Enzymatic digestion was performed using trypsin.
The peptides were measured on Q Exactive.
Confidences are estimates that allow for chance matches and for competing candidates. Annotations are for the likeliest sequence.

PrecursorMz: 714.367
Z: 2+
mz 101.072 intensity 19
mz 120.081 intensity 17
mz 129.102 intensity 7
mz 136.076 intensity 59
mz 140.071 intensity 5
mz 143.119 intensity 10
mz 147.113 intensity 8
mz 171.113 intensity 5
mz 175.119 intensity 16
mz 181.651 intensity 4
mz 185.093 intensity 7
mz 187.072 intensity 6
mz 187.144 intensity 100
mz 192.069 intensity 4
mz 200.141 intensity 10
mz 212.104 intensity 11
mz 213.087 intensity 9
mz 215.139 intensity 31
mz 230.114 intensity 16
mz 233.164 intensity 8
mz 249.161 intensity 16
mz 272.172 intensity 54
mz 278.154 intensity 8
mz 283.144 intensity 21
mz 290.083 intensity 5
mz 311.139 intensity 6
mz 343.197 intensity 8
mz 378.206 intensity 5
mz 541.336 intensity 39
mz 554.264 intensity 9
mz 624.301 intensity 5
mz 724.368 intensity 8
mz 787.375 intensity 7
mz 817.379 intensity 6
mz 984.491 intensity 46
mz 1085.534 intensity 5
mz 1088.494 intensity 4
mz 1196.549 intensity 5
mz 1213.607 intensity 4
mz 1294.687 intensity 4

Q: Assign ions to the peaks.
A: y1 +K at 147.113, y2 +M at 278.154, y4 +FE at 554.264, y6 +GL at 724.368, y8 +PY at 984.491, y9 +T at 1085.534, y10 +Q at 1213.607, b2 +TI at 215.139, b3 +Q at 343.197, y1-H2O at 129.102, a2 at 187.144, int GL-CO at 143.119, int GL at 171.113, int QT-H2O at 212.104, int QT at 230.114, immonium Q at 101.072, immonium F at 120.081, immonium Y at 136.076

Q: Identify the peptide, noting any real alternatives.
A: TIQTPYGLFEMK - near certain, 99%

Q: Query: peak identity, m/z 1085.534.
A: The ion y9 accounts for m/z 1085.534: the last 9 residues (TPYGLFEMK), charge 1+.

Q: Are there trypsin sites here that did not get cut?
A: Missed cleavages: none.

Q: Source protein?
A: RNA polymerase sigma-54 factor (sigL, P24219), residues 347 to 358.

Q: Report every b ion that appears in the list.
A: b2 and b3.